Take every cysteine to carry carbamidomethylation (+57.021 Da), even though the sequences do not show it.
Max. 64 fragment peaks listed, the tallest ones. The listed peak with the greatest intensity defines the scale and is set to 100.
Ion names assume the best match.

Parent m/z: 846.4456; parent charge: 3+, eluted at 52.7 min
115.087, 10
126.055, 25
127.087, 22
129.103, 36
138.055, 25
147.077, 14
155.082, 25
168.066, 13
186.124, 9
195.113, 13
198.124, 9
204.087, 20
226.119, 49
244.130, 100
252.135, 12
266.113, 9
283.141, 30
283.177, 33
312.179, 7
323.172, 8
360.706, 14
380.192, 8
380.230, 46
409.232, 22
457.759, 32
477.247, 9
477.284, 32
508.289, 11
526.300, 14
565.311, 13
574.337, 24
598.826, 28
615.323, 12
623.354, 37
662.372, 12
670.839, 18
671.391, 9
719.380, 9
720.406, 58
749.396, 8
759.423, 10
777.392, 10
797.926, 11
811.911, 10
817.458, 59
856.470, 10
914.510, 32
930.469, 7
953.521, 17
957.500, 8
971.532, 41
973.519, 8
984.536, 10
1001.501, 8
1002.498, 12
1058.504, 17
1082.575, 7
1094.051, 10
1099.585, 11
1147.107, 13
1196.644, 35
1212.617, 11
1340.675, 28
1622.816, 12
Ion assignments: y5 (526.300); y6 (623.354); y6++ (312.179); y7 (720.406); y7++ (360.706); y8 (817.458); y8++ (409.232); y9 (914.510); y9++ (457.759); y10 (971.532); b2 (155.082); b3 (283.141); b4 (380.192); b5 (508.289); b13 (1212.617); b14 (1340.675); b14++ (670.839); b20++ (957.500); b24++ (1147.107); y1-H2O (129.103); b3-NH3 (266.113); a2 (127.087); int. KG (186.124); int. PP (195.113); int. QP-CO (198.124); int. QP (226.119); int. PPG (252.135); int. PKG (283.177); int. QPP (323.172); int. PKGP (380.230); int. PPPGQ (477.247); int. PKGPP (477.284); int. PGQPKG (565.311); int. PKGPPP (574.337)
Rank 1: PGQPKNGGQPPPGQPKGPPPPPGQPK as its M+1 isotope (0.90)
PTMs: none; Chemical formula: C114H178N34O32; Calculated monoisotopic mass: 2535.3346 Da

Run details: The analysed material came from Homo sapiens. The sample: material: stimulated saliva; extract: LysC and trypsin digest; method: nano-LC C18 reversed phase, Q Exactive HF, top12 DDA HCD. The experiment used HCD for fragmentation.